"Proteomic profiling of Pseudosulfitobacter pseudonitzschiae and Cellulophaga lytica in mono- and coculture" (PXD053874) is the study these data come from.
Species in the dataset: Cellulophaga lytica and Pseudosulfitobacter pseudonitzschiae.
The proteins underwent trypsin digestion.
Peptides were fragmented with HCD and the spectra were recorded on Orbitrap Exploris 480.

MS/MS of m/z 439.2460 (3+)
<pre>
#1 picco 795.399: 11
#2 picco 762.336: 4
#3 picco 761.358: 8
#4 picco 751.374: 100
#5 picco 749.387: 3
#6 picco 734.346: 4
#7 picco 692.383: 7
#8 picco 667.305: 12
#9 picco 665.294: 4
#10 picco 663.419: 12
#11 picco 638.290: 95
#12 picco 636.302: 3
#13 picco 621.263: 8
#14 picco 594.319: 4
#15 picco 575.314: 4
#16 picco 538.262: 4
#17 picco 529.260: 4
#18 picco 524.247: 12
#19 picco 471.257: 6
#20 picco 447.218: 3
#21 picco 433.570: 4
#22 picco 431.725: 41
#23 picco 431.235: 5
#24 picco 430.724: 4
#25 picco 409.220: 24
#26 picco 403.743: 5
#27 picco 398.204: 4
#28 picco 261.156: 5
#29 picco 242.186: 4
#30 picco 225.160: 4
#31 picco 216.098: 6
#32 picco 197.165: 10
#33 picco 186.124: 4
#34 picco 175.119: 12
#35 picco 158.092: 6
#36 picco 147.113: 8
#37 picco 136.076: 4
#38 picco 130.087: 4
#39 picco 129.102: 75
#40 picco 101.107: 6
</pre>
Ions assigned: 147.113 [y1], 261.156 [y2], 447.218 [y4], 575.314 [y5], 594.319 [y11++], 186.124 [b2], 529.260 [b5], 129.102 [y1-H2O], 130.087 [y1-NH3], 101.107 [a1], 433.570 [prec-NH3+++]
Proposed sequence: KGDEVIVKADNK, 90%
PTMs: none; Calculated mass: 1314.7143 Da; Share of listed intensity explained: 22%; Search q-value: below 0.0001; Protein match: Dihydrolipoyl dehydrogenase (Celly_3023, F0RCV8); Measured neutral mass: 1314.716 Da; Residues the ladder does not order: D3-V5, I6-V7, A9-D10
Likely co-fragmented peptide: KLNDYAR [z=2] - 175.119 [y1], 242.186 [b2], 409.220 [y3], 471.257 [b4], 524.247 [y4], 638.290 [y5], 751.374 [y6]